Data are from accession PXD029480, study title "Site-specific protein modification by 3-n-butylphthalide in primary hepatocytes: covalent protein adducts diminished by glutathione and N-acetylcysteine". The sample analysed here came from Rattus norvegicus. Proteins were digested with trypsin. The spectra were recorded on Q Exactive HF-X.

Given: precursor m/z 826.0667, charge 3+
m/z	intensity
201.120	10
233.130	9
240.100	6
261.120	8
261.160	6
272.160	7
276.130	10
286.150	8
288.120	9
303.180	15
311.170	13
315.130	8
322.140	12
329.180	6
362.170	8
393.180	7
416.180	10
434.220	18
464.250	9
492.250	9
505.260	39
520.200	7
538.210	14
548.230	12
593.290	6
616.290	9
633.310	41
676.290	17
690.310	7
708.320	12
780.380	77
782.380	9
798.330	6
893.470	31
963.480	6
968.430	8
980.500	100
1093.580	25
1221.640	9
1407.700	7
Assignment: AVTGYTDPYTGEQISLFQAMQR
How sure: 0.99
Other contenders: none found
Modifications: none; Formula: C109H166N28O36S; Monoisotopic mass: 2475.1740 Da; Mass error: +1.7 ppm; Backbone bonds with an ion: 16 of 21; Protein match: Epiplakin 1 (Eppk1, A0A8I6AHY5); Protein's organism: Rattus norvegicus
Fragment matches: internal-LF = 261.160 | b3 = 272.160 | y2-NH3 = 286.150 | internal-TGE = 288.120 | y2 = 303.180 | b4-H2O = 311.170 | internal-GEQ = 315.130 | internal-TGY = 322.140 | b4 = 329.180 | internal-PYT = 362.170 | internal-TGEQ = 416.180 | y3 = 434.220 | a5 = 464.250 | b5 = 492.250 | y4 = 505.260 | b6 = 593.290 | y5-NH3 = 616.290 | y5 = 633.310 | internal-PYTGEQ = 676.290 | b7-H2O = 690.310 | b7 = 708.320 | y6 = 780.380 | y7 = 893.470 | y8-NH3 = 963.480 | b9 = 968.430 | y8 = 980.500 | y9 = 1093.580 | y10 = 1221.640 | y12 = 1407.700